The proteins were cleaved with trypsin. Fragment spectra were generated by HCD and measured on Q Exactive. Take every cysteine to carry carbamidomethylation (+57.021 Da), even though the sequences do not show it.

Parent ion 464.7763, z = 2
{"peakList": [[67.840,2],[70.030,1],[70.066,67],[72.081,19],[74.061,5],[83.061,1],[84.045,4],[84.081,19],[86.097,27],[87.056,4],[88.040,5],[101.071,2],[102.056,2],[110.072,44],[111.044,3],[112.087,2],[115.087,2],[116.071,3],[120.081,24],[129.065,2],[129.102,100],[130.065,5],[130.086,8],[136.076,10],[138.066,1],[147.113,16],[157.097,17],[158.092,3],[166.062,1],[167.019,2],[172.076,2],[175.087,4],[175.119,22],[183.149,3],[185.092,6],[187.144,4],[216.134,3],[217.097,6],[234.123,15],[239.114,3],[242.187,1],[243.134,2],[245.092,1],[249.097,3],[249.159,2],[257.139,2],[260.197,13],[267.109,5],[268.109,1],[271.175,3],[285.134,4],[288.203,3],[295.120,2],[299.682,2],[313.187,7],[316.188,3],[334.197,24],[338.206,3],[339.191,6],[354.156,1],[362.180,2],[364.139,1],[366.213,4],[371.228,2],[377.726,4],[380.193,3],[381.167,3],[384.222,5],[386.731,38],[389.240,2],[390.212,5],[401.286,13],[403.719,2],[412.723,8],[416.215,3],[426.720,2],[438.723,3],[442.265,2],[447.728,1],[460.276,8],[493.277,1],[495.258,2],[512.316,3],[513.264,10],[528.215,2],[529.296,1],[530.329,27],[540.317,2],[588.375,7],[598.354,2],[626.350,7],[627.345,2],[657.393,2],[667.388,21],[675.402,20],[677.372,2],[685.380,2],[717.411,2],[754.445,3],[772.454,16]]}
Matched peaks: 147.113 -> y1 | 260.197 -> y2 | 389.240 -> y3 | 460.276 -> y4 | 588.375 -> y5 | 675.402 -> y6 | 338.206 -> y6 2+ | 772.454 -> y7 | 386.731 -> y7 2+ | 157.097 -> b2 | 540.317 -> b6 | 130.086 -> y1-NH3 | 242.187 -> y2-H2O | 371.228 -> y3-H2O | 442.265 -> y4-H2O | 657.393 -> y6-H2O | 754.445 -> y7-H2O | 377.726 -> y7-H2O 2+ | 129.102 -> a2 | 512.316 -> a6 | 185.092 -> internal PS | 216.134 -> internal SK | 243.134 -> internal EL | 313.187 -> internal PSK | 384.222 -> internal PSKA | 416.215 -> internal SKAE | 513.264 -> internal PSKAE | 626.350 -> internal PSKAEL | 70.066 -> P immonium | 72.081 -> V immonium | 84.045 -> E-H2O immonium | 84.081 -> K-NH3 immonium | 86.097 -> L/I immonium | 102.056 -> E immonium
Hits:
* GVPSKAELK, 0.99
Elemental formula: C41H73N11O13
Precursor error: -1.0 ppm
Backbone bonds with an ion: 7 of 8
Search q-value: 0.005
Observed mass: 927.538 Da
Peptide ends: one end was not made by the enzyme